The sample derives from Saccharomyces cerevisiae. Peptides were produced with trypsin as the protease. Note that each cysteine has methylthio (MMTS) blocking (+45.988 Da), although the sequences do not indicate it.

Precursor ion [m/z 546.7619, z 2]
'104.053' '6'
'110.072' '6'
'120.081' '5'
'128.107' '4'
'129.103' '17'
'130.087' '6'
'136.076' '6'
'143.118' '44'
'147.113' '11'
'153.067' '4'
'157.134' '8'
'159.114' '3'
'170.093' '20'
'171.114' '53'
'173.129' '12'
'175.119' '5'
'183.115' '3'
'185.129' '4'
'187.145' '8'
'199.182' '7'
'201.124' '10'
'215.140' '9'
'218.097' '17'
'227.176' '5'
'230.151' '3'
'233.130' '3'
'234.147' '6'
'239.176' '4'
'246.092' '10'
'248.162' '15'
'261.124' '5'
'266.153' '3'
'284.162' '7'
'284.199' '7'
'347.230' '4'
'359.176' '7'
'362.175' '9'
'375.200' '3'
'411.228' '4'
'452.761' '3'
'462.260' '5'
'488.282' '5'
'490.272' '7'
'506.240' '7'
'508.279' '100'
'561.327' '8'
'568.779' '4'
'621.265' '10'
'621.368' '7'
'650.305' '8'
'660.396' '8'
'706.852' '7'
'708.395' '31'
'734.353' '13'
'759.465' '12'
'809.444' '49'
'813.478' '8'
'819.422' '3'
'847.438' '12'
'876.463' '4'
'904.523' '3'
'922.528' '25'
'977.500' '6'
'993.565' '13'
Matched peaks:
104.053	immonium M
129.103	y(1)-H2O
130.087	y(1)-NH3
147.113	y(1)
218.097	a(2)
246.092	b(2)
359.176	b(3)
375.200	y(3)
506.240	y(4)
621.265	y(5)
734.353	y(6)
847.438	y(7)
Likeliest peptide: NMLLDMNNK
Conf.: fairly confident
Other possibilities: n/a
Formula: C44H77N13O15S2
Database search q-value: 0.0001
Precursor neutral mass: 1091.509 Da
Order not fixed by the main ion series: N1-M2
Probably co-isolated: VALTSIPYTK, charge 2, m/z 546.82; its peaks: b(2) 171.114, y(2) 248.162, b(3) 284.199, y(3) 411.228, y(4) 508.279, y(5) 621.368, y(6) 708.395, y(7) 809.444, y(8) 922.528, y(9) 993.565